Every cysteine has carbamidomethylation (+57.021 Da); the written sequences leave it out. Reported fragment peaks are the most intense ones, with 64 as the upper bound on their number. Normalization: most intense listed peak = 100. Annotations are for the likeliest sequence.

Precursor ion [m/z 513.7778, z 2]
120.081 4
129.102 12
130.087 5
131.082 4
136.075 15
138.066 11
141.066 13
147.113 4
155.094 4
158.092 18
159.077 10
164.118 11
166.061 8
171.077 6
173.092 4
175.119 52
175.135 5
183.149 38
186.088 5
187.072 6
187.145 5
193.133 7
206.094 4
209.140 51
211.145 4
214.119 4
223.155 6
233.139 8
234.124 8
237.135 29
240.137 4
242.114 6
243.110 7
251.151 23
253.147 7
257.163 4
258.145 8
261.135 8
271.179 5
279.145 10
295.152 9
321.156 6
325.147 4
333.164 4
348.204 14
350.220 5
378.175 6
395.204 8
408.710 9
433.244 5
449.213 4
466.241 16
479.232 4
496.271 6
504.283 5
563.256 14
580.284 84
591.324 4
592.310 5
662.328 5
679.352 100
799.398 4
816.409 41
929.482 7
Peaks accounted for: y1 (175.119); y3 (395.204); y4 (466.241); y5 (580.284); y6 (679.352); y7 (816.409); y7 2+ (408.710); b2 (211.145); b3 (348.204); y1-NH3 (158.092); y2-NH3 (321.156); y3-NH3 (378.175); y4-NH3 (449.213); y5-NH3 (563.256); y6-NH3 (662.328); b2-H2O (193.133); a2 (183.149); int(NA) (186.088); int(HV-CO) (209.140); int(VN) (214.119); int(LH-CO) (223.155); int(HV) (237.135); int(NAG) (243.110); int(LH) (251.151); int(LHV) (350.220); imm Y (136.075)
Peptide candidates:
* PLHVNAGYR: 0.99
Chemical formula: C46H71N15O12
Precursor mass error: +0.4 ppm
Explained intensity: 70%
Bonds covered: 6 of 8
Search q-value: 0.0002
Species: Proteus mirabilis
Observed mass: 1025.541 Da

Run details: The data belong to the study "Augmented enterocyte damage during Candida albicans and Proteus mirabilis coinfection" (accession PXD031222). Species in the dataset: Candida albicans and Proteus mirabilis HI4320. For digestion, trypsin was used. Which instrument? Q Exactive HF.